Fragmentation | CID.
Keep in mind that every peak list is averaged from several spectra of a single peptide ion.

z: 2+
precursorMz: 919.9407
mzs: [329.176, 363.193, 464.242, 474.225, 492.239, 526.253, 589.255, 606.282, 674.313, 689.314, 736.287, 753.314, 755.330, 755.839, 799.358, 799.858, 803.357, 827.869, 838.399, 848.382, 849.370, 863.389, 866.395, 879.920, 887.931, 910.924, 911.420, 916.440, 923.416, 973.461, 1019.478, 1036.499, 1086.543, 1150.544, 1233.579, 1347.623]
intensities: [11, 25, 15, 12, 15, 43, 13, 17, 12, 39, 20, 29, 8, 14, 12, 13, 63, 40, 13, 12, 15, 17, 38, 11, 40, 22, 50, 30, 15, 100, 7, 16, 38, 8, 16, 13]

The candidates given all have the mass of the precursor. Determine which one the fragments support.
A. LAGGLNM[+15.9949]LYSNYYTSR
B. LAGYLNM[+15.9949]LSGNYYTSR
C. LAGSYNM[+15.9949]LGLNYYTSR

Option C: LAGSYNM[+15.9949]LGLNYYTSR. Matching b and y ions: 9 for A, 10 for B and 22 for C.

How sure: 0.99
Peak annotations: 329.176 [b4], 363.193 [y3], 464.242 [a5], 474.225 [b5-H2O], 492.239 [b5], 526.253 [y4], 589.255 [b6-NH3], 606.282 [b6], 674.313 [y11++], 689.314 [y5], 736.287 [b7-NH3], 753.314 [b7], 755.839 [y12++], 799.358 [y13++], 799.858 [y13++ iso1], 803.357 [y6], 827.869 [y14++], 838.399 [a8], 848.382 [b8-H2O], 849.370 [b8-NH3], 863.389 [y15++], 866.395 [b8], 887.931 [precursor-CH4SO++], 910.924 [precursor-H2O++], 911.420 [precursor-NH3++], 916.440 [y7], 923.416 [b9], 973.461 [y8], 1019.478 [b10-NH3], 1036.499 [b10], 1086.543 [y9], 1150.544 [b11], 1233.579 [y10], 1347.623 [y11]